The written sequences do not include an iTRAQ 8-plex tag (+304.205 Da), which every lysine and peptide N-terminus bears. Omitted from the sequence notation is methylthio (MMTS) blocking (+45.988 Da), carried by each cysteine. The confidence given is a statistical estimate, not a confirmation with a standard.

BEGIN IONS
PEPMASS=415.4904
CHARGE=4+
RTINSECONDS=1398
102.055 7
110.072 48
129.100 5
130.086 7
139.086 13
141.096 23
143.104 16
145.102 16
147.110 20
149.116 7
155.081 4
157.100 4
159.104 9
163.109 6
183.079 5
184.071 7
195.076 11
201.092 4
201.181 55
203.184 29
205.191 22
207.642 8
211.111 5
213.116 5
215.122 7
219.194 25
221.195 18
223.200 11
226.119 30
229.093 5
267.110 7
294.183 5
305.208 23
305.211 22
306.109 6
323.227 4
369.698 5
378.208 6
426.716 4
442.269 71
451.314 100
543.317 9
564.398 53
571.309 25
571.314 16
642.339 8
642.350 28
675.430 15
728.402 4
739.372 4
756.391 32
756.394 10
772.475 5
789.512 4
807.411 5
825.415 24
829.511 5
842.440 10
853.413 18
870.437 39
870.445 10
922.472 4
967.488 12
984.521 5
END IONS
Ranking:
1) HEANNPQLK (0.99)
Modified residues: only the fixed ones
Formula: C58[13C]14H119N21[15N]2O21
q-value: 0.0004
Taxon: Homo sapiens
Measured neutral mass: 1657.932 Da
Order not shown by the fragments: none
What each peak is: y1 451.314, y2 564.398, y4 789.512, b1 442.269, b2 571.314, b3 642.350, b4 756.394, b5 870.437, b6 967.488, y3-17 675.430, y4-17 772.475, b4-17 739.372, b4-18(2+) 369.698, b5-17 853.413, b5-18(2+) 426.716, a2 543.317, a4 728.402, a5 842.440, PQ internal 226.119, NN internal 229.093, immonium E 102.055, immonium H 110.072, whole tag 305.211

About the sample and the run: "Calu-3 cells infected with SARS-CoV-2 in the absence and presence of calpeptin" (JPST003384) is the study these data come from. Taxonomy: Homo sapiens. Sample conditions: strain: Calu-3; material: cells. The protease used was trypsin. Source instrument: TripleTOF 5600.